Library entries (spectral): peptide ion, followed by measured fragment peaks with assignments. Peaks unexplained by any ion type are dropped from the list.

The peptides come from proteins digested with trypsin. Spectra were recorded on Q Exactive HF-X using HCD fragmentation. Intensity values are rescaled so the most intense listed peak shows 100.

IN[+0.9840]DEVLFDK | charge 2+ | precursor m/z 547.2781
[120.083,10] [imm(F)]
[129.104,13] [y1-H2O+]
[130.088,9] [y1-NH3+]
[147.115,17] [y1+]
[201.126,9] [a2+]
[229.121,13] [b2+]
[262.143,15] [y2+]
[344.148,7] [b3+]
[360.107,15] [N[+0.9840]DE internal]
[409.214,28] [y3+]
[459.178,18] [N[+0.9840]DEV internal]
[522.299,27] [y4+]
[544.269,4] [a5+]
[572.266,15] [b5+]
[621.368,12] [y5+]
[750.413,14] [y6+]
[865.442,15] [y7+]
[962.450,4] [y8-H2O+]
[963.438,5] [y8-NH3+]
[980.469,100] [y8+]
Est. probability: 99%

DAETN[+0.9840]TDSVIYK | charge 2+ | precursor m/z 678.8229
[102.057,23] [imm(E)]
[129.104,17] [y1-H2O+]
[130.088,10] [y1-NH3+]
[136.077,6] [imm(Y)]
[147.115,34] [y1+]
[159.079,79] [a2+]
[187.074,100] [b2+]
[288.122,6] [a3+]
[298.109,5] [b3-H2O+]
[310.180,40] [y2+]
[316.118,34] [b3+]
[399.159,5] [b4-H2O+]
[417.166,11] [b4+]
[423.265,24] [y3+]
[521.266,6] [y9++]
[609.373,14] [y5+]
[669.812,5] [parent-H2O++]
[724.397,21] [y6+]
[825.448,19] [y7+]
[922.465,5] [y8-H2O+]
[940.478,37] [y8+]
[1023.513,7] [y9-H2O+]
[1041.527,41] [y9+]
[1152.554,6] [y10-H2O+]
[1170.571,6] [y10+]
Est. probability: 99%